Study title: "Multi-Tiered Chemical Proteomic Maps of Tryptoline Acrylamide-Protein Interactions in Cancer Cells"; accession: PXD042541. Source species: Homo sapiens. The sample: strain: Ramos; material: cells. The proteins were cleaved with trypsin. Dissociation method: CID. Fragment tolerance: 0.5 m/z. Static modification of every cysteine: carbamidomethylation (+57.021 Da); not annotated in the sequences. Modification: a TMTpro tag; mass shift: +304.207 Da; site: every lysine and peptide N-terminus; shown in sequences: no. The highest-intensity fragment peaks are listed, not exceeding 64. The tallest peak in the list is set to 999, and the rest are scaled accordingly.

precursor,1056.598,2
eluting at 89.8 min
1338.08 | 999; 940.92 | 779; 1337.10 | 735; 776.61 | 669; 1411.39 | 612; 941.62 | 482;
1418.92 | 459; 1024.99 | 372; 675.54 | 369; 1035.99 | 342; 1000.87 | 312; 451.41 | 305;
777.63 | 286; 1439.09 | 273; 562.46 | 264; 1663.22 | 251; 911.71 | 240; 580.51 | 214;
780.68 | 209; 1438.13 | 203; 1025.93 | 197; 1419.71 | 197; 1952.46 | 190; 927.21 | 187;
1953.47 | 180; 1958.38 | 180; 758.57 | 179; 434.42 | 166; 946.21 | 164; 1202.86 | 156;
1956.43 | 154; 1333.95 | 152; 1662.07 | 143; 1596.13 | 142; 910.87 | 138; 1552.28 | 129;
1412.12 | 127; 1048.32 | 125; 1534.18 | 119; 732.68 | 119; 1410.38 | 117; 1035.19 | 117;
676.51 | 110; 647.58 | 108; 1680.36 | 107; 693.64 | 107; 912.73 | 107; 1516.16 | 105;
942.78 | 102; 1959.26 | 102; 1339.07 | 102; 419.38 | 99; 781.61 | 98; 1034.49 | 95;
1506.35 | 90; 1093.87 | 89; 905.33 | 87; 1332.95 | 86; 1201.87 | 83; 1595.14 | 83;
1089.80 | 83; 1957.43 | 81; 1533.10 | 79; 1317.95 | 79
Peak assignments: y9 (1337.10), b4 (776.61), y6 (1024.99), b3 (675.54), y1 (451.41), b4 M+1 (777.63), b2 (562.46), y5 (911.71), y2 (580.51), y4 (780.68), y10 (1438.13), y6 M+1 (1025.93), b4-H2O (758.57), b1 (434.42), b12 (1662.07), b3 M+1 (676.51), a3 (647.58), y3 (693.64), y5 M+1 (912.73), y4 M+1 (781.61), b9 (1332.95), b8 (1201.87)
Peptide call: EQLTPSQIMSLEK
P(correct): 99%
Modified residues: only the fixed ones
Chemical formula: C80[13C]14H160N18[15N]4O29S
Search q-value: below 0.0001
Species: Homo sapiens